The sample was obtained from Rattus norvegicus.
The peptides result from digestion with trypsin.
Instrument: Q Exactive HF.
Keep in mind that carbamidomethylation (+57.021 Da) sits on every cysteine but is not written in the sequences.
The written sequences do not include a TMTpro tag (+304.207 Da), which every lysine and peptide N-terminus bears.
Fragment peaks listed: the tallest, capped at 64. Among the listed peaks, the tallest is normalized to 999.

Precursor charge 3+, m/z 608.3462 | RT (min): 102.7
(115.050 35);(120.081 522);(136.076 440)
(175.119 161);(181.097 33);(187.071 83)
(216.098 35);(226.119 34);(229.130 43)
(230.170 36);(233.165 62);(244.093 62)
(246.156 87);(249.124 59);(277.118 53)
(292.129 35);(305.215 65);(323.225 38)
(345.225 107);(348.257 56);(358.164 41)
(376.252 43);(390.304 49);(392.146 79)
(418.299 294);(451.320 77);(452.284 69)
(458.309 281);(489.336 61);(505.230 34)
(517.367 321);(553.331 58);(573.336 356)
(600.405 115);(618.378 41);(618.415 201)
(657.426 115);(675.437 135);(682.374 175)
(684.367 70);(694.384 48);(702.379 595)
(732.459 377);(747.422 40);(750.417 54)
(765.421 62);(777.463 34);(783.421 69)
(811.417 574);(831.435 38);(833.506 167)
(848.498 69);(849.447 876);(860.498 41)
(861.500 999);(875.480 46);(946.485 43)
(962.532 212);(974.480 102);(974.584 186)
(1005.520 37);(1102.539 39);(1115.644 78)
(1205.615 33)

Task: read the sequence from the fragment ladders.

Precursor at m/z 608.3462 and 3+, hence neutral mass 1822.017 Da.

y series, C-terminal residue first, counted from water plus a proton (19.018):
y1 175.119: +156.101 = R
y2 246.156: +71.037 = A
y3 345.225: +99.069 = V
y4 458.309: +113.084 = L/I
y5 573.336: +115.027 = D
y6 702.379: +129.043 = E
y7 849.447: +147.068 = F
y8 962.532: +113.085 = L/I
y ion 1205.615: +243.083 = a gap (could be D + Q, or E + N, or G + W, in either order)
Remainder from the last y ion to MH+: 617.41 = a gap (residues unknown)

b ions read from the N-terminal end; the starting point is a proton (1.007):
b1 418.299: +417.292 = L/I with the terminal +304.21
b2 517.367: +99.068 = V
b3 618.415: +101.048 = T
b4 675.437: +57.022 = G
b5 732.459: +57.022 = G
b6 861.500: +129.041 = E
b7 974.584: +113.084 = L/I

Sequence matched: LVTGGELFEDIVAR (theoretical mass 1822.016 Da). The masses do not tell L from I, so that choice is not read from the ladders.

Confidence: 99%
Marked peaks: 175.119 = y1, 246.156 = y2, 345.225 = y3, 458.309 = y4, 573.336 = y5, 702.379 = y6, 849.447 = y7, 962.532 = y8, 1205.615 = y11, 418.299 = b1, 517.367 = b2, 618.415 = b3, 675.437 = b4, 732.459 = b5, 861.500 = b6, 974.584 = b7, 229.130 = y2-NH3, 684.367 = y6-H2O, 831.435 = y7-H2O, 600.405 = b3-H2O, 657.426 = b4-H2O, 390.304 = a1, 833.506 = a6, 115.050 = GG internal, 187.071 = GE internal, 216.098 = TGG internal, 244.093 = GGE internal, 249.124 = FE-CO internal, 277.118 = FE internal, 358.164 = EDI internal, 392.146 = FED internal, 505.230 = LFED internal, 120.081 = immonium F, 305.215 = whole tag